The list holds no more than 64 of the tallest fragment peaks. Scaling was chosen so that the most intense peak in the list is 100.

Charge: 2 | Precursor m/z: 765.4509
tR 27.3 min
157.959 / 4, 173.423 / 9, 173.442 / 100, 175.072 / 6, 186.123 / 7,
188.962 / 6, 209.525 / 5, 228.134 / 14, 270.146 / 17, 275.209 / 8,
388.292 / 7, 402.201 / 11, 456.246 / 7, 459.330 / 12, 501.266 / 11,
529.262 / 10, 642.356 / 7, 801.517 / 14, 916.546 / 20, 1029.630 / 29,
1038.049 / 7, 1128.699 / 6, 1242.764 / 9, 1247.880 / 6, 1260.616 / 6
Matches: {"SSLNVIDTQIAIKK": "99%"}
PTMs: none | Formula: C67H120N18O22 | Theoretical neutral mass: 1528.8825 Da | Error: +3.1 ppm | Backbone bonds with an ion: 8 of 13 | Protein match: Aspartate--ammonia ligase (asnA, Q183C9) | Protein positions: 11-24 | Organism: Clostridioides difficile
Fragment assignments:
| m/z | ion |
|---|---|
| 275.21 | y2 |
| 388.29 | y3 |
| 459.33 | y4 |
| 801.52 | y7 |
| 916.55 | y8 |
| 1029.63 | y9 |
| 1128.70 | y10 |
| 175.07 | b2 |
| 402.20 | b4 |
| 501.27 | b5 |
| 270.15 | b3-H2O |
| 228.13 | int LN |

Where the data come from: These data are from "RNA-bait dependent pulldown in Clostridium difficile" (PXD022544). The sample under study is from Clostridioides difficile 630. The sample: strain: 630; material: cell lysate; extract: RNA-bait pull-down eluate (streptavidin beads). The protease used was trypsin. MS instrument: Orbitrap Fusion | fragmentation: HCD.